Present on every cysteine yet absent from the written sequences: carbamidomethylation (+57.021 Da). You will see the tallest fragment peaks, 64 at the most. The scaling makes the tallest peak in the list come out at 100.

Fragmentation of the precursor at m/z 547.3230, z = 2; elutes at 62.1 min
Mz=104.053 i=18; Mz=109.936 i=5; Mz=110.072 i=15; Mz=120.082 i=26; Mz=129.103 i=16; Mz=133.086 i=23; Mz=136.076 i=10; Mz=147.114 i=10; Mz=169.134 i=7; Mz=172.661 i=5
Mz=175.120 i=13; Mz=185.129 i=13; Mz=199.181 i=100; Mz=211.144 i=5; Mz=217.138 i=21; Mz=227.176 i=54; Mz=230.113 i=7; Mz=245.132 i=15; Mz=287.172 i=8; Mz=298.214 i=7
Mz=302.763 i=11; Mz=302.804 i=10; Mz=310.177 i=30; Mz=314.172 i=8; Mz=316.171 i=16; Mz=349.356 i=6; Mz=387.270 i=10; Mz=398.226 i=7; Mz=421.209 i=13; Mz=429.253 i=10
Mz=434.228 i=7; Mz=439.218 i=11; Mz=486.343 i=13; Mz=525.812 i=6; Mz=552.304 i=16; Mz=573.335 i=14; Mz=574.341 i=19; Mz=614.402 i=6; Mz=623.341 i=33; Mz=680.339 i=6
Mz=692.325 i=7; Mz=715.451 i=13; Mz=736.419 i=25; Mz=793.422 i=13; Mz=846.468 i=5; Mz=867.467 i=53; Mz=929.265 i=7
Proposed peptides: {"LLMIAIEYK": "99%"}
Theoretical neutral mass: 1092.6253 Da | Precursor mass error: +5.6 ppm | Explained intensity: 64% | Cleavages seen: 7 of 8 | Residues the ladder does not order: none
Assigned peaks: 147.114 (y1) | 310.177 (y2) | 439.218 (y3) | 552.304 (y4) | 623.341 (y5) | 736.419 (y6) | 867.467 (y7) | 227.176 (b2) | 129.103 (y1-H2O) | 421.209 (y3-H2O) | 199.181 (a2) | 185.129 (int IA) | 217.138 (int LM-CO) | 245.132 (int LM) | 298.214 (int IAI) | 314.172 (int AIE) | 316.171 (int MIA) | 429.253 (int LMIA) | 104.053 (imm M) | 136.076 (imm Y)

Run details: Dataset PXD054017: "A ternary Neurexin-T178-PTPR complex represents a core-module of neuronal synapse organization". The study's record names Mus musculus and Rattus norvegicus. Enzyme: trypsin. Peptides were fragmented with HCD.